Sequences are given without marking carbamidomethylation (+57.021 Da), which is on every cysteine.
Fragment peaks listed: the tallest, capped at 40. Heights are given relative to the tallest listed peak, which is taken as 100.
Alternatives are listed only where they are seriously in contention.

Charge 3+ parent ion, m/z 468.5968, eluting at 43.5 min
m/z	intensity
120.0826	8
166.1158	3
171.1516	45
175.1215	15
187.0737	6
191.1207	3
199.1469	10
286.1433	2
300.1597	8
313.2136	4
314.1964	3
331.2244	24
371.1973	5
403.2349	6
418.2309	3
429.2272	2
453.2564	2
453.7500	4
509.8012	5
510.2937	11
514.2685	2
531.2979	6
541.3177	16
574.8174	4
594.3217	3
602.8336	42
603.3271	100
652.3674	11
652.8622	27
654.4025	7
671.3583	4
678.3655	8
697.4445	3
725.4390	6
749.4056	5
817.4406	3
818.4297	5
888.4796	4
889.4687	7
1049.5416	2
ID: VVGEIAFQ(+0.98)LDRR (99%)
Calculated monoisotopic mass: 1402.7569 Da | Precursor error: +8.3 ppm | Source protein: Speriolin-like protein (SPATC1L, Q9H0A9) | Residues: 195-206 | Precursor neutral mass: 1402.769 Da | Stretches of unproven order: F7-D10
Fragment matches:
120.0826	8	immonium F
166.1158	3	y2++
171.1516	45	a2
175.1215	15	y1
187.0737	6	int. GE
191.1207	3	n/a
199.1469	10	b2
286.1433	2	int. VGE
300.1597	8	int. GEI
313.2136	4	y2-H2O
314.1964	3	y2-NH3
331.2244	24	y2
371.1973	5	int. GEIA
403.2349	6	n/a
418.2309	3	y6++
429.2272	2	y3-NH3
453.2564	2	n/a
453.7500	4	y7++
509.8012	5	n/a
510.2937	11	y8++
514.2685	2	int. Q(+0.98)LDR
531.2979	6	n/a
541.3177	16	n/a
574.8174	4	y9++
594.3217	3	y10-H2O++
602.8336	42	n/a
603.3271	100	y10++
652.3674	11	n/a
652.8622	27	y11++
654.4025	7	n/a
671.3583	4	y5-NH3
678.3655	8	n/a
697.4445	3	n/a
725.4390	6	n/a
749.4056	5	n/a
817.4406	3	y6-H2O
818.4297	5	y6-NH3
888.4796	4	y7-H2O
889.4687	7	y7-NH3
1049.5416	2	n/a

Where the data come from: The sample derives from Homo sapiens. Digest: trypsin. MS/MS fragmentation: HCD.